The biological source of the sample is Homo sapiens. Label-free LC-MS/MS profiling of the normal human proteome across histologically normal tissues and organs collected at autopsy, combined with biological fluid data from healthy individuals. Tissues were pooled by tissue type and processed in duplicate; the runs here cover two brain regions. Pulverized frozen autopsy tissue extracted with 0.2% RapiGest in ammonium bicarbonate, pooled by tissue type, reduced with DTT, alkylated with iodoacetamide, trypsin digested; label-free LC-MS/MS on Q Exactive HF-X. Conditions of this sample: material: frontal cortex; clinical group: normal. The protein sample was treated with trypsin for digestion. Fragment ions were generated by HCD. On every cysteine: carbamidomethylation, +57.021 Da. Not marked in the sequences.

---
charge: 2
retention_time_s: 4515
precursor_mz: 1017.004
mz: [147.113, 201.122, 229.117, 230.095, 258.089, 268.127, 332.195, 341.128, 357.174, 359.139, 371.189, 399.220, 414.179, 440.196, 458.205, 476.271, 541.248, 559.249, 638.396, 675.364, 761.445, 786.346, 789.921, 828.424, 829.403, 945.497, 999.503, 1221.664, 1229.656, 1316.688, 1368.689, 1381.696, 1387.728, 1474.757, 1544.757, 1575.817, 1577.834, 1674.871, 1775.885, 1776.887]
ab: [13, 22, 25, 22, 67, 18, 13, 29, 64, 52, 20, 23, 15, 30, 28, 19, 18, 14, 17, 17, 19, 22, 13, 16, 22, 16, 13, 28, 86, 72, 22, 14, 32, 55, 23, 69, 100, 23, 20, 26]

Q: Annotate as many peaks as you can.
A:
147.113 y1
201.122 internal TV
230.095 a2
258.089 b2
341.128 b3-H2O
359.139 b3
440.196 b4-H2O
458.205 b4
476.271 y4
541.248 b5-H2O
559.249 b5
761.445 y7
786.346 b8-H2O
1229.656 y11
1316.688 y12
1387.728 y13
1474.757 y14
1575.817 y15
1674.871 y16

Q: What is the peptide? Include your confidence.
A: PCTVTSASPLEEATLSELK
Conf.: very high

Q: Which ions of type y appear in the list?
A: y1, y4, y7, y11, y12, y13, y14, y15 and y16.